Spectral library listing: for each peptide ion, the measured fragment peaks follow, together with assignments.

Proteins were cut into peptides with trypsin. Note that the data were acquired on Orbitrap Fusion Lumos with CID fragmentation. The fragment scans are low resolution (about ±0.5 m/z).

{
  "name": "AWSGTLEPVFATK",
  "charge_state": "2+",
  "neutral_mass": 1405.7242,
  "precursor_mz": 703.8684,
  "mz_array": [258.16, 315.09, 332.07, 345.09, 389.11, 428.69, 449.75, 466.32, 475.08, 485.20, 490.95, 503.11, 527.07, 532.80, 537.67, 543.07, 550.83, 557.97, 566.06, 572.37, 575.08, 576.42, 588.01, 590.51, 597.93, 598.69, 603.57, 608.97, 614.16, 614.91, 616.13, 618.70, 625.18, 625.80, 629.03, 630.40, 638.55, 640.26, 644.76, 647.10, 648.41, 653.06, 662.09, 672.18, 682.07, 684.60, 685.74, 686.43, 694.69, 721.20, 727.10, 729.53, 730.95, 742.93, 745.06, 759.58, 760.90, 776.45, 785.68, 791.23, 798.52, 832.00, 833.37, 835.55, 849.16, 849.94, 855.04, 856.14, 864.76, 865.69, 870.45, 873.52, 888.26, 889.36, 890.45, 891.39, 892.59, 904.52, 906.02, 922.12, 922.92, 932.26, 934.11, 940.03, 990.27, 1044.56, 1062.15, 1075.42, 1076.45, 1085.49, 1088.23, 1090.05, 1131.52, 1137.46, 1149.42, 1150.09, 1159.66, 1194.14, 1196.46, 1232.56],
  "intensity_array": [147, 125, 99, 195, 107, 93, 79, 83, 70, 256, 75, 164, 114, 120, 88, 67, 104, 84, 110, 67, 168, 191, 67, 253, 161, 484, 100, 137, 138, 117, 289, 165, 86, 67, 129, 72, 258, 70, 80, 86, 112, 300, 741, 90, 162, 134, 414, 194, 999, 69, 201, 77, 88, 87, 281, 150, 71, 77, 84, 594, 273, 99, 88, 70, 70, 82, 89, 304, 117, 100, 75, 98, 67, 181, 73, 157, 83, 551, 77, 133, 98, 111, 79, 69, 72, 68, 229, 311, 71, 134, 79, 68, 68, 280, 490, 126, 112, 68, 184, 71],
  "ion": ["", "", "", "b3", "", "", "", "", "a5", "", "", "b5", "", "", "", "", "", "", "", "", "y11^2", "", "", "", "", "", "", "", "", "", "b6", "", "", "", "", "", "", "", "", "", "", "", "y6", "", "", "", "", "", "precursor-H2O^2", "", "b7-H2O", "", "", "", "b7", "", "", "", "", "y7", "", "", "", "", "", "", "", "", "", "", "", "", "", "", "", "", "", "y8", "", "", "", "", "", "", "", "", "", "", "", "", "b10", "", "", "", "y11", "", "", "", "", ""]
}
Conf.: 99%